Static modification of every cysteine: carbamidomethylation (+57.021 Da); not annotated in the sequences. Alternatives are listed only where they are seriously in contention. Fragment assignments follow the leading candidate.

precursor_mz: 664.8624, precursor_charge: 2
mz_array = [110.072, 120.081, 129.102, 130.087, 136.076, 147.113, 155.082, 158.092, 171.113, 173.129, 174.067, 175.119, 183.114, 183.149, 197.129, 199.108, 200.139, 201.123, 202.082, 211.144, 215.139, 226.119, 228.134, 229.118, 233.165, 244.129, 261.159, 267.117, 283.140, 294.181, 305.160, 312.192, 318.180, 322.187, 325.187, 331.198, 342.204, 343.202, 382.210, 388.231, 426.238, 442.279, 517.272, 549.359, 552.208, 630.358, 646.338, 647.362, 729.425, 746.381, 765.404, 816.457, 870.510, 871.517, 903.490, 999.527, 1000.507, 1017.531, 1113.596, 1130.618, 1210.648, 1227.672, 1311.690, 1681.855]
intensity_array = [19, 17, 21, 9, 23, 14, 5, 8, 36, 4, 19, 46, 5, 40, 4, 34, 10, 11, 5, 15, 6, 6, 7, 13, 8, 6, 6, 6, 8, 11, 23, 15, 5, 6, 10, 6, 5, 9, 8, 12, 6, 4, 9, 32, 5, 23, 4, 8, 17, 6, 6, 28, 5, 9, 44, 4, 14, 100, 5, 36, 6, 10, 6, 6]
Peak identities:
175.119  y1+
388.231  y3+
517.272  y4+
630.358  y5+
729.425  y6+
816.457  y7+
903.490  y8+
1017.531  y9+
1130.618  y10+
1227.672  y11+
199.108  b2+
312.192  b3+
426.238  b4+
158.092  y1-NH3+
999.527  y9-H2O+
1000.507  y9-NH3+
1113.596  y10-NH3+
1210.648  y11-NH3+
294.181  b3-H2O+
171.113  a2+
183.149  int. PI-CO
200.139  int. IN-CO
202.082  int. NS
211.144  int. PI
228.134  int. IN
325.187  int. PIN
342.204  int. VIE
Proposed peptides: {"TPINSSVIENVR": "99%"}
Modified residues: none
Formula: C56H97N17O20
Calculated mass: 1327.7096 Da
Precursor mass error: +0.5 ppm
Cleavages seen: 10 of 11
Measured neutral mass: 1327.710 Da

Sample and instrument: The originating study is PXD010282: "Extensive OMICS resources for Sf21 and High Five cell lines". The study's record names Spodoptera frugiperda and Trichoplusia ni. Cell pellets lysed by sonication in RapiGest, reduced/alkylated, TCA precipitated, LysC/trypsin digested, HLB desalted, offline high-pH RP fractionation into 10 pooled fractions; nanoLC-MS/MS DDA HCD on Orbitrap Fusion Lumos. The peptides result from digestion with trypsin. Peaks come from MaxQuant's processed lists, in which most multiply charged fragments are given as 1+.